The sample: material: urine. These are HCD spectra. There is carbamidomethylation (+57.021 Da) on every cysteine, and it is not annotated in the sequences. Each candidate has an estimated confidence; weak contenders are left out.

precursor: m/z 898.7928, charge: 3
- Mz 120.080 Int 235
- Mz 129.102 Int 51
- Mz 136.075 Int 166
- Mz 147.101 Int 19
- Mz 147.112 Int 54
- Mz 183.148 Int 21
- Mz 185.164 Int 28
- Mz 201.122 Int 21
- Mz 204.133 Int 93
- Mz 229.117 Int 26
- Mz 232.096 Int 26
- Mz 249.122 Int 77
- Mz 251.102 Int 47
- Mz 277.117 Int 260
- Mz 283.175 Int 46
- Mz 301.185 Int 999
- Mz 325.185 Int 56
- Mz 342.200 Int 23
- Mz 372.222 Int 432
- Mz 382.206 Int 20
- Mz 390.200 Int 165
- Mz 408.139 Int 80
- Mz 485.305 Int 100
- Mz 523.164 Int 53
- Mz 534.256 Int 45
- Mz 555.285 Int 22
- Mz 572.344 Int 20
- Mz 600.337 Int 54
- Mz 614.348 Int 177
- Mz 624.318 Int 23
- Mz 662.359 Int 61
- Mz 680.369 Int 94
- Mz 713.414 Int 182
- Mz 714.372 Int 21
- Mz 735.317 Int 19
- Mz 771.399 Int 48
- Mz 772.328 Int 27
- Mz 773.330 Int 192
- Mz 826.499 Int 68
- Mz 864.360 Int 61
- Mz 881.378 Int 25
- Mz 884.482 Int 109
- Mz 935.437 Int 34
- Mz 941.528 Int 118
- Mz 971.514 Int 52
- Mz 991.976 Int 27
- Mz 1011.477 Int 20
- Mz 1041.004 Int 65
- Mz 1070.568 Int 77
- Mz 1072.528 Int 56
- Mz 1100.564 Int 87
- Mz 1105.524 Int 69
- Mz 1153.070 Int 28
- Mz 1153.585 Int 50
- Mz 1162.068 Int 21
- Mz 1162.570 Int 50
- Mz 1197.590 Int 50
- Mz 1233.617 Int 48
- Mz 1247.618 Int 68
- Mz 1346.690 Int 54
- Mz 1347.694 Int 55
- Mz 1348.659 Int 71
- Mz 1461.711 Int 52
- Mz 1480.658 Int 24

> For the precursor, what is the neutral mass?
With 1.00728 as the proton mass, (m/z − 1.00728) × 3 = 2693.357 Da.

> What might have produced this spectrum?
FEIPINGLSEFVDYEDLVELAPGK
Estimated confidence: 99%
Alternatives: none found

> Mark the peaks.
y3: 301.185
y4: 372.222
b2: 277.117
Imm-F: 120.080
y7: 713.414
y6: 614.348
Imm-Y: 136.075
b3: 390.200
y9: 941.528
b8: 884.482
y5: 485.305
y2: 204.133
b10: 1100.564
DYE internal: 408.139
y10: 1070.568
a2: 249.122
y12: 1348.659
y8: 826.499
b11: 1247.618
PIN internal: 325.185
b12 isotope: 1347.694
b12: 1346.690
y1: 147.112
b5: 600.337
DYED internal: 523.164
b13: 1461.711
b9: 971.514
y1-H2O: 129.102
b7: 771.399
y3-H2O: 283.175
y21^2: 1153.070
DL internal: 229.117
LVE internal: 342.200
b6: 714.372
LS internal: 201.122
PING internal: 382.206
a5: 572.344

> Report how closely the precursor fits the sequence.
The m/z should be 898.7898 in theory, so the error is +3.3 ppm.

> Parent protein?
Inter-alpha-trypsin inhibitor heavy chain H2 (ITIH2, P19823), residues 19 to 42.

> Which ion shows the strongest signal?
The ion y3 gives the peak at m/z 301.185; it corresponds to the last 3 residues (PGK), charge 1+.